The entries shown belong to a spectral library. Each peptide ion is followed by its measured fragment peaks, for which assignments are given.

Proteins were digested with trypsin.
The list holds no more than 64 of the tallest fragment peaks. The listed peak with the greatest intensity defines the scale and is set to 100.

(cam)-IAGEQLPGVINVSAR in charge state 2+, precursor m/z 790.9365
237.122 4
242.143 5
299.174 5 b3
315.126 5 GEQ internal
333.176 3
364.173 3
383.183 3
383.194 3
386.161 6
400.210 4
400.222 3
428.208 14 b4
445.240 4
449.250 3
463.841 4
475.693 2
499.252 4
528.271 5
537.222 3
538.248 6
540.176 3
546.295 16 y5
556.268 69 b5
588.381 3
635.306 3
641.357 9 a6
648.310 2
651.336 8 b6-H2O
659.380 16 y6
659.830 2
661.358 3 y13-H2O++
669.350 85 b6
670.863 4
671.377 5
672.328 2
677.822 3
705.886 3 y14++
710.685 2
718.390 4
725.343 2
730.325 3
736.343 5
749.725 3
770.386 3
771.055 4
776.365 5
781.873 8
781.927 6 parent-H2O++
815.474 5 y8
833.909 3
895.492 2 y9-NH3
912.523 100
912.526 5 y9
922.488 4 b9
1025.609 10 y10
1036.583 2
1087.528 3
1153.665 3 y11
1154.677 4
1248.698 3 b12
1465.716 9
1561.737 5
1578.787 24
1580.867 87 parent
Chance of being right: 0.90

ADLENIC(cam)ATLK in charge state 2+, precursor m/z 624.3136
229.095 10
252.051 10
256.104 8
288.202 9
300.150 22 b3
357.171 9 LEN internal
368.147 13
373.283 15
400.191 28
405.223 11
425.111 13
428.182 9
432.274 31 y4
455.162 14
466.237 18 y8-NH3++
473.194 9
480.243 12
482.170 15
507.274 20
513.240 9
522.768 13 y9-NH3++
527.286 9
531.286 11 y9++
533.312 8
541.282 12
543.235 9 b5
559.275 9
560.760 8
567.273 8
567.765 22
578.217 11
592.301 94 y5
593.263 13
593.290 12
594.283 12
600.307 11
602.316 9
611.295 13
613.270 8
615.270 9
615.301 11 parent-H2O++
615.354 22
616.336 12
618.652 11
644.396 11
655.326 10
671.291 15
689.277 8
705.400 9 y6
706.389 24
716.342 10
784.397 10
785.387 21
801.393 10
803.391 8
813.062 10
819.393 8
819.433 100 y7
837.451 14
878.530 11
930.469 10 y8-H2O
948.469 43 y8
1036.494 10
1247.556 33
Chance of being right: 0.99

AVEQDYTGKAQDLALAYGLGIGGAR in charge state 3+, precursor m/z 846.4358
272.120 9
306.135 7
355.119 9
360.198 17 y4
401.162 8
432.234 6 y9++
435.179 9
470.234 10
472.198 9 VEQD internal
473.270 11
474.280 9
524.292 10 y11++
530.298 94 y6
544.219 10
616.272 11
635.265 27
643.382 36 y7
652.299 7
653.797 11 b12++
653.826 6
654.788 11
654.813 8
683.366 13
690.309 8
696.329 27
700.405 94 y8
701.829 6 b13-NH3++
706.301 7 b6
707.302 8
710.339 31 b13++
775.366 6
781.372 25
788.891 12
793.390 7 b15-H2O++
795.405 7
807.346 10 b7
810.407 12
813.727 6
828.910 9 b16-H2O++
840.421 14 parent-H2O+++
848.058 25
863.470 100 y9
875.417 8
919.445 11 b17++
934.507 52 y10
934.963 7
1036.036 14
1047.596 7 y11
1118.622 12 y12
1320.594 27
1472.684 13 b14-H2O
1490.703 71 b14
1503.719 16
1603.791 77 b15
1674.829 72 b16
1832.012 30 y19
1894.912 51 b18
1908.000 48
2007.984 13 b19
2065.011 34 b20
2432.228 15
2522.264 15
2538.160 65
2540.268 29
Chance of being right: 0.99

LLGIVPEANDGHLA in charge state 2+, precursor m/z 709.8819
199.174 1
227.170 3 b2
243.102 3
270.179 3 GIV internal
284.191 24 b3
307.140 2
314.660 1
338.241 2
344.173 2
369.279 22
383.259 20
387.663 2
393.672 1
397.215 8 y4
397.274 24 b4
409.183 2
451.323 3
463.230 1
467.186 2
468.348 13 a5
477.240 1
496.343 16 b5
511.743 3 y10++
512.245 6 y5
521.254 2
524.215 1
527.199 2
531.769 1
546.802 1
565.387 1
588.308 1
594.405 2
599.273 1
601.239 1
608.261 2
608.283 1 y6-H2O
642.281 1
653.341 2 y13++
653.835 2
657.336 2
658.829 1
693.288 8
697.321 7 y7
700.261 1
700.847 2
701.379 3 parent-NH3++
721.282 12
806.378 2
834.367 8
851.958 1
905.400 3
905.409 1 y9-H2O
923.416 100 y9
923.454 3
933.450 3
949.488 1
1022.487 17 y10
1063.534 2
1192.605 2 y12
1193.607 3 y12 M+1
1382.681 4
1409.687 5
1417.678 5
1418.759 8 parent
Chance of being right: 0.99